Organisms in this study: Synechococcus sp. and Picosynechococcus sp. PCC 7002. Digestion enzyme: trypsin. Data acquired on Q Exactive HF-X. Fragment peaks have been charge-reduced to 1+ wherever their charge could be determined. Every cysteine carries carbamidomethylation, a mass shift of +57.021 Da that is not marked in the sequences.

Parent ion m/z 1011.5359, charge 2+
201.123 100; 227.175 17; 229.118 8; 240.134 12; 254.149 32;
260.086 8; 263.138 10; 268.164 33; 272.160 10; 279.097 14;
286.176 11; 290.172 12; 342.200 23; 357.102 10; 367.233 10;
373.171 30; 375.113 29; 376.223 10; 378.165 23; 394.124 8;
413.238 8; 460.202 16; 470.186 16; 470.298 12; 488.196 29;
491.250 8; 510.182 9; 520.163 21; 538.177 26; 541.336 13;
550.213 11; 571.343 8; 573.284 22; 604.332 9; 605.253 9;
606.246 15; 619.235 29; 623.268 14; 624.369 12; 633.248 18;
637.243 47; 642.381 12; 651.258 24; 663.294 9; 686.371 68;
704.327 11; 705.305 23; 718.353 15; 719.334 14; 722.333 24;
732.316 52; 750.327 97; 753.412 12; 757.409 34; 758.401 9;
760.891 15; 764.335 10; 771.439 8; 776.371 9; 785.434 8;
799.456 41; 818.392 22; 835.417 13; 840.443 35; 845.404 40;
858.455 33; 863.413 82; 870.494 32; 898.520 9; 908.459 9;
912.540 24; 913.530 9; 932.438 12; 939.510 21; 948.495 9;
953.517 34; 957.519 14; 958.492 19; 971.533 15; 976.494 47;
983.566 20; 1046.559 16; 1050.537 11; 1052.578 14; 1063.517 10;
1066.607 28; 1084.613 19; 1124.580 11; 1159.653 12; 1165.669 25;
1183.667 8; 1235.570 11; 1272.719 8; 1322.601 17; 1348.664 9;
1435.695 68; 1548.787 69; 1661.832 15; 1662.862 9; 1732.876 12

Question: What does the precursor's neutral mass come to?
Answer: 2021.057 Da, calculated as (m/z − 1.00728) × 2.

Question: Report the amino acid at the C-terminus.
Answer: That is alanine (A).

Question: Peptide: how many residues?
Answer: 19 residues long.

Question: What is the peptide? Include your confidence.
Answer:
  LSGDDYVLLSEKDILATVA - near certain

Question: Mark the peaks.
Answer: 201.123 = b2, 227.175 = internal-LL, 229.118 = internal-DI, 240.134 = b3-H2O, 260.086 = internal-SGD, 263.138 = internal-YV, 268.164 = internal-LAT-H2O, 272.160 = y3-H2O, 279.097 = internal-DY, 286.176 = internal-LAT, 290.172 = y3, 342.200 = internal-DIL, 373.171 = b4, 375.113 = internal-SGDD, 376.223 = internal-YVL, 378.165 = internal-DYV, 394.124 = internal-DDY, 413.238 = internal-DILA, 460.202 = a5, 470.186 = b5-H2O, 470.298 = internal-KDIL, 488.196 = b5, 491.250 = internal-DYVL, 623.268 = a6, 633.248 = b6-H2O, 651.258 = b6, 718.353 = b13++, 722.333 = a7, 732.316 = b7-H2O, 750.327 = b7, 835.417 = a8, 845.404 = b8-H2O, 858.455 = b16-NH3++, 863.413 = b8, 908.459 = b17-H2O++, 948.495 = a9, 958.492 = b9-H2O, 976.494 = b9, 1046.559 = y10, 1063.517 = b10, 1159.653 = y11, 1272.719 = y12, 1435.695 = b13, 1548.787 = b14, 1661.832 = b15, 1732.876 = b16